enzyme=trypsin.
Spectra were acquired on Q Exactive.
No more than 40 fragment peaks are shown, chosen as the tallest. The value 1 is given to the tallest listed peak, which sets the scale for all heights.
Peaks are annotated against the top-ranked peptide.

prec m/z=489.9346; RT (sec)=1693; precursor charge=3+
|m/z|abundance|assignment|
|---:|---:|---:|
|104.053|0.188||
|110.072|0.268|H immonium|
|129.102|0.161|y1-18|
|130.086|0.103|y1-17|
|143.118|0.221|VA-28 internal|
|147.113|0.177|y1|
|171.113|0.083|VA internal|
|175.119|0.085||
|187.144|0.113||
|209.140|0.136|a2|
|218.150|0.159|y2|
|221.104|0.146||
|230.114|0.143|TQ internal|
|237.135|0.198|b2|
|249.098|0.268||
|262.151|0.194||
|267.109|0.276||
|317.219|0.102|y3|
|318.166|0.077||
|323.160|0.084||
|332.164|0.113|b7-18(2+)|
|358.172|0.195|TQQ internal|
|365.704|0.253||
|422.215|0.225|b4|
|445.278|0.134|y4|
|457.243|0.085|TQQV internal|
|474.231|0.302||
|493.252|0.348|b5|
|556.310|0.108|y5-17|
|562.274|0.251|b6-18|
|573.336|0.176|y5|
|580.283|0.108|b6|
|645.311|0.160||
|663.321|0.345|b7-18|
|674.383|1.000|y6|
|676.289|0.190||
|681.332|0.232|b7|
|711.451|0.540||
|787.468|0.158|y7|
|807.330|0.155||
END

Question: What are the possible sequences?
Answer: HVQGASTITQQVAK [very high, 99%]

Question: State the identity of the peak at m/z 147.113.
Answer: Assignment for m/z 147.113: y1, i.e. the last residue (K), charge 1+.

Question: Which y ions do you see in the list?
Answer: y1, y2, y3, y4, y5, y6 and y7.

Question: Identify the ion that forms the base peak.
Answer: The signal at m/z 674.383 corresponds to y6, namely the last 6 residues (TQQVAK), charge 1+.